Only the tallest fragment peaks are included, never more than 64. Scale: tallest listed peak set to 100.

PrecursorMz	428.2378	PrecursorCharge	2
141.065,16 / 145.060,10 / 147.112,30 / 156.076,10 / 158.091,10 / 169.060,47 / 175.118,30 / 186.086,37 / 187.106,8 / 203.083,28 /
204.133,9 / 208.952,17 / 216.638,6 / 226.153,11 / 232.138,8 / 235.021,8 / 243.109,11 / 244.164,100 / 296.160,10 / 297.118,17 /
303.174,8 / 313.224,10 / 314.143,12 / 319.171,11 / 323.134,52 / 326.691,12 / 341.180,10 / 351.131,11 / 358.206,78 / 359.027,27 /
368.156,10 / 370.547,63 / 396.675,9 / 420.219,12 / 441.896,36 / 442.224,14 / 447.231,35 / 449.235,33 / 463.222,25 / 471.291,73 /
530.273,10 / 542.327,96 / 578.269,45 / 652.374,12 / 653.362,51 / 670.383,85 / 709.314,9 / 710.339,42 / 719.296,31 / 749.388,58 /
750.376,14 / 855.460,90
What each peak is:
y1+ +K	147.112
y2+ +P	244.164
y3+ +N	358.206
y4+ +I	471.291
y5+ +A	542.327
y6+ +Q	670.383
b2+ +AN	186.086
b3+ +Q	314.143
y2-H2O+	226.153
y3-NH3+	341.180
y6-NH3+	653.362
b2-NH3+	169.060
b3-NH3+	297.118
b4-NH3+	368.156
a2+	158.091
precursor+	855.460
int. NQ	243.109
Best match: ANQAINPK
Estimated confidence: 0.99
PTMs: none
Chemical formula: C36H62N12O12
Monoisotopic mass: 854.4610 Da
Explained intensity: 51%
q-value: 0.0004
Measured neutral mass: 854.461 Da
Specificity: one end was not made by the enzyme
Order taken from the database: A1-N2

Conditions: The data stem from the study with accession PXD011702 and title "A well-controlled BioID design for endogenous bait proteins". Derived from Homo sapiens. Sample details: strain: HCT116; material: cells; treatment: doxorubicin and biotin; dose: doxorubicin 1 µM; biotin 50 µM; time: 24 h; medium: McCoy's 5A with dialyzed FBS; extract: streptavidin enrichment of biotinylated proteins. Proteins were digested with trypsin. Spectra from Q Exactive. Fragment m/z values are singly charged equivalents where a charge could be assigned, and as recorded otherwise.